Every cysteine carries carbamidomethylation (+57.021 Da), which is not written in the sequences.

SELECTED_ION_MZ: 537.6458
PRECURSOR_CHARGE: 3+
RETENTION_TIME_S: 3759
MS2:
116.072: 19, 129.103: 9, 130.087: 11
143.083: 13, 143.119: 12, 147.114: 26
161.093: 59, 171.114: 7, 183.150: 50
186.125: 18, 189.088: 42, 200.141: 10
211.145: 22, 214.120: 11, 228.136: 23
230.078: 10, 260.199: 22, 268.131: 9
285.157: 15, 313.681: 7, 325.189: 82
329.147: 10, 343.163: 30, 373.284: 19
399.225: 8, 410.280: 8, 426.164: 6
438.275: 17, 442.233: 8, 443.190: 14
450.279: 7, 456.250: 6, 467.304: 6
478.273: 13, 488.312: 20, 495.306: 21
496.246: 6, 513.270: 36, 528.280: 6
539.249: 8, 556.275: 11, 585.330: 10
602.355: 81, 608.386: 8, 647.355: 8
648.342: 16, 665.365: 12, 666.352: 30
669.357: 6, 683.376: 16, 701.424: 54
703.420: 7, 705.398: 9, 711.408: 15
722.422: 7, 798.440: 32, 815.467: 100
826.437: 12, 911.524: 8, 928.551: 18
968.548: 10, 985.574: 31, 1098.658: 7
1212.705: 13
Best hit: TSPINLGLNVNDLLK (prob. 99%)
Modified residues: none
Molecular formula: C71H123N19O23
Monoisotopic mass: 1609.9039 Da
Mass error: +7.2 ppm
Explained intensity: 83%
Backbone bonds with an ion: 12 of 14
Protein match: Protein Tob1 (TOB1, P50616)
Taxon: Homo sapiens
Measured neutral mass: 1609.916 Da
Fragment ions: 815.467 y7 | 325.189 int(PIN) | 602.355 y5 | 161.093 a2 | 701.424 y6 | 183.150 int(PI-CO) | 189.088 b2 | 513.270 b5 | 798.440 y7-NH3 | 985.574 y9 | 666.352 b7-NH3 | 343.163 int(NDL) | 147.114 y1 | 228.136 int(IN) | 260.199 y2 | 211.145 int(PI) | 488.312 y4 | 373.284 y3 | 928.551 y8 | 186.125 int(NV-CO) | 438.275 int(PINL) | 683.376 b7 | 285.157 int(NLG) | 443.190 int(NVND) | 1212.705 y11 | 665.365 b7-H2O | 143.119 int(LG-CO) | 214.120 int(NV) | 130.087 y1-NH3 | 968.548 y9-NH3 | 230.078 int(ND) | 200.141 int(IN-CO) | 329.147 int(VND) | 585.330 y5-NH3 | 268.131 b3-H2O | 129.103 y1-H2O | 442.233 int(VNDL) | 911.524 y8-NH3 | 399.225 b4 | 171.114 int(LG) | 1098.658 y10 | 456.250 int(NDLL) | 496.246 b5-NH3

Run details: Organism of origin: Homo sapiens. The enzyme used for digestion was trypsin. Peptides were fragmented with HCD.